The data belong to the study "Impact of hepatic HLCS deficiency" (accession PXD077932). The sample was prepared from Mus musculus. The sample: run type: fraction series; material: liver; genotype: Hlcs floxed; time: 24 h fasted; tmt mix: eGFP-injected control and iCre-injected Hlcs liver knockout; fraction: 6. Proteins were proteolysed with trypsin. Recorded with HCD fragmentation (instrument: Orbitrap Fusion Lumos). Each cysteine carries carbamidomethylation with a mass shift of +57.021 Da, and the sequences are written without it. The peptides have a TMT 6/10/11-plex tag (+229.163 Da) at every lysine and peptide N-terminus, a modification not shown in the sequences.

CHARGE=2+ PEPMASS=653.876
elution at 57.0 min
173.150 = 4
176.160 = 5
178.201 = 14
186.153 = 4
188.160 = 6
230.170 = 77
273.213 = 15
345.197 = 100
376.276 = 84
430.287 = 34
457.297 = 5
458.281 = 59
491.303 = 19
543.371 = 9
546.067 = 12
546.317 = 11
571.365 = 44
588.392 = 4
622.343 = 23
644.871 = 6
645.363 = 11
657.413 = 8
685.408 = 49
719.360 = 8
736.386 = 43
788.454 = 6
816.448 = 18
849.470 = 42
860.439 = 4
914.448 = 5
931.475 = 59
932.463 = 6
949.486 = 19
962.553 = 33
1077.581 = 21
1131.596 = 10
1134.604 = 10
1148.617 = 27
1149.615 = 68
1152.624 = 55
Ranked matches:
* DILNMDK (0.99)
Share of listed intensity explained: 71%
Cleavages seen: 6 of 6
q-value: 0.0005
Order not fixed by the main ion series: none
Fragment assignments:
173.150 = 4 n/a
176.160 = 5 n/a
178.201 = 14 n/a
186.153 = 4 n/a
188.160 = 6 n/a
230.170 = 77 whole tag
273.213 = 15 n/a
345.197 = 100 b1
376.276 = 84 y1
430.287 = 34 a2
457.297 = 5 n/a
458.281 = 59 b2
491.303 = 19 y2
543.371 = 9 a3
546.067 = 12 n/a
546.317 = 11 n/a
571.365 = 44 b3
588.392 = 4 n/a
622.343 = 23 y3
644.871 = 6 p-H2O++
645.363 = 11 p-NH3++
657.413 = 8 a4
685.408 = 49 b4
719.360 = 8 y4-NH3
736.386 = 43 y4
788.454 = 6 a5
816.448 = 18 b5
849.470 = 42 y5
860.439 = 4 n/a
914.448 = 5 b6-NH3
931.475 = 59 b6
932.463 = 6 n/a
949.486 = 19 n/a
962.553 = 33 y6
1077.581 = 21 n/a
1131.596 = 10 n/a
1134.604 = 10 n/a
1148.617 = 27 n/a
1149.615 = 68 n/a
1152.624 = 55 n/a